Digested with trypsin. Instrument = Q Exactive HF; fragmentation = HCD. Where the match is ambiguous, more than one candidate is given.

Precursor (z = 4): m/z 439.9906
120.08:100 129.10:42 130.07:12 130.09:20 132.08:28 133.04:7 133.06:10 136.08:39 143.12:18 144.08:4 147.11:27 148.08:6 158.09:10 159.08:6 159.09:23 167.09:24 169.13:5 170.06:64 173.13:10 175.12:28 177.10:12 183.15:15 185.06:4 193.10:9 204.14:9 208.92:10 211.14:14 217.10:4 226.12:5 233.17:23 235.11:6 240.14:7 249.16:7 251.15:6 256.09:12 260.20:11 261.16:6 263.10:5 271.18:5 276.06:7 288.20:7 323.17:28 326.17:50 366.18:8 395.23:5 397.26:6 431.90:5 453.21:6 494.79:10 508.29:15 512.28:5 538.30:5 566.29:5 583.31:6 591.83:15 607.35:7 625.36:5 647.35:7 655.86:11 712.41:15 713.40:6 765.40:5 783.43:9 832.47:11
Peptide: WFLQH(+57.02)RPQVGYIR
Posterior probability: 90%
Mods: carbamidomethylation on H5 | Theoretical neutral mass: 1755.9321 Da | Order taken from the database: W1-F2, P7-Q8, G10-Y11
Peak identities:
120.08 100 Imm-F
129.10 42 unknown
130.07 12 unknown
130.09 20 unknown
132.08 28 unknown
133.04 7 unknown
133.06 10 unknown
136.08 39 Imm-Y
143.12 18 unknown
144.08 4 unknown
147.11 27 unknown
148.08 6 unknown
158.09 10 y1-NH3
159.08 6 unknown
159.09 23 Imm-W
167.09 24 unknown
169.13 5 unknown
170.06 64 unknown
173.13 10 unknown
175.12 28 y1
177.10 12 unknown
183.15 15 unknown
185.06 4 unknown
193.10 9 unknown
204.14 9 unknown
208.92 10 unknown
211.14 14 unknown
217.10 4 unknown
226.12 5 unknown
233.17 23 unknown
235.11 6 unknown
240.14 7 unknown
249.16 7 unknown
251.15 6 unknown
256.09 12 unknown
260.20 11 unknown
261.16 6 unknown
263.10 5 unknown
271.18 5 y2-NH3
276.06 7 unknown
288.20 7 y2
323.17 28 unknown
326.17 50 unknown
366.18 8 unknown
395.23 5 unknown
397.26 6 unknown
431.90 5 unknown
453.21 6 unknown
494.79 10 y8(2+)
508.29 15 y4
512.28 5 unknown
538.30 5 unknown
566.29 5 unknown
583.31 6 y9-NH3(2+)
591.83 15 y9(2+)
607.35 7 y5
625.36 5 unknown
647.35 7 y10-NH3(2+)
655.86 11 y10(2+)
712.41 15 y11(2+)
713.40 6 unknown
765.40 5 unknown
783.43 9 unknown
832.47 11 y7